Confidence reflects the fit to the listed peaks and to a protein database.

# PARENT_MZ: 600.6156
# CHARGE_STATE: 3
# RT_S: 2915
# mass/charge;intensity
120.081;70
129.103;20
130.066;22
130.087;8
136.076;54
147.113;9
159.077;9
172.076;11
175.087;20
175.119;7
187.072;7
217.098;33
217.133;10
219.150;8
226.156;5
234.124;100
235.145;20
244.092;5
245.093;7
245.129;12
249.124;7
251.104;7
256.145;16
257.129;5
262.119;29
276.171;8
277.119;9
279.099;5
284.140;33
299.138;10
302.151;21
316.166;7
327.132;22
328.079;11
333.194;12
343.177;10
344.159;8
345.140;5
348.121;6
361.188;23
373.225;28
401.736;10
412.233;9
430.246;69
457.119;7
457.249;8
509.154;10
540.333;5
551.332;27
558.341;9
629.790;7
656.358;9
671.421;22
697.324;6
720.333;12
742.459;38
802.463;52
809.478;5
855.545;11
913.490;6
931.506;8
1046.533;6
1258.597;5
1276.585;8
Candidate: NFVYN[Deamidated]DDEPFKPWK (prob. 99%)
PTMs: deamidation on N5; Monoisotopic mass: 1798.8203 Da; Mass error: +2.6 ppm; Species: Homo sapiens; Precursor neutral mass: 1798.825 Da
Fragment assignments: 147.113 y1 | 333.194 y2 | 430.246 y3 | 558.341 y4 | 802.463 y6 | 401.736 y6^2 | 931.506 y7 | 1046.533 y8 | 1276.585 y10 | 720.333 y11^2 | 262.119 b2 | 361.188 b3 | 129.103 y1-H2O | 130.087 y1-NH3 | 316.166 y2-NH3 | 412.233 y3-H2O | 540.333 y4-H2O | 913.490 y7-H2O | 457.249 y7-H2O^2 | 629.790 y10-H2O^2 | 245.093 b2-NH3 | 343.177 b3-H2O | 344.159 b3-NH3 | 234.124 a2 | 217.133 internal PF-CO | 226.156 internal KP | 245.129 internal PF | 251.104 internal YN[Deamidated]-CO | 256.145 internal PW-CO | 276.171 internal FK | 279.099 internal YN[Deamidated] | 284.140 internal PW | 373.225 internal PFK | 509.154 internal YN[Deamidated]DD | 656.358 internal PFKPW | 120.081 immonium F | 136.076 immonium Y

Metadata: Species sampled: Homo sapiens. Fragmentation was done with HCD.